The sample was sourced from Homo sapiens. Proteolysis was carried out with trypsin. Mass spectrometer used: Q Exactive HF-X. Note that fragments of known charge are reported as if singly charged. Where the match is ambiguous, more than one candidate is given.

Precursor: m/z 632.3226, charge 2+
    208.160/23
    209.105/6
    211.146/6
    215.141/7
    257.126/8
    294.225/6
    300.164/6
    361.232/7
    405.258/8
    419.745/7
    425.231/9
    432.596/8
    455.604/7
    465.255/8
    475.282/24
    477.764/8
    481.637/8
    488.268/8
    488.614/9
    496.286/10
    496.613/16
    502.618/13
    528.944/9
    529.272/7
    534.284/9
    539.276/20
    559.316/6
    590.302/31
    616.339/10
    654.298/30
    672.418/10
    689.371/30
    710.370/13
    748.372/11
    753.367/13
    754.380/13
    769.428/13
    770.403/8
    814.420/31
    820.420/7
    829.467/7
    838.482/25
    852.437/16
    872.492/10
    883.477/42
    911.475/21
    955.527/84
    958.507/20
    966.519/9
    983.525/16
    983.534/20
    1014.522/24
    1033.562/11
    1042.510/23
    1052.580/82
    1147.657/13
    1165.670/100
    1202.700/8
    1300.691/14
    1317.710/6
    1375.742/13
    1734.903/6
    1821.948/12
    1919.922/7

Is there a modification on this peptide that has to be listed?
Yes. Reportable: phosphorylation on T3, a heavy SILAC label on R4 and a SILAC label on K10.

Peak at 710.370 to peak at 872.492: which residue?
Observed difference: 162.122. Matching residue: arginine (R) with a heavy SILAC label. Residue mass: 162.121.

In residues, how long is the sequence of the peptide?
Its length is 10 residues.

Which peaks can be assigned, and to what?
208.160 = y2; 211.146 = b2; 710.370 = y6; 829.467 = b7-H3PO4; 872.492 = y7; 955.527 = y8-H3PO4; 958.507 = b8-H3PO4; 1052.580 = y9-H3PO4

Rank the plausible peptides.
IPT[Phospho]R[Label:13C(6)]PFEEGK[Label:2H(4)] 99%

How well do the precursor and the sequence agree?
The calculated m/z is 632.3225, so the error is +0.1 ppm.

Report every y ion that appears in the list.
y2, y6 and y7.

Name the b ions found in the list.
b2.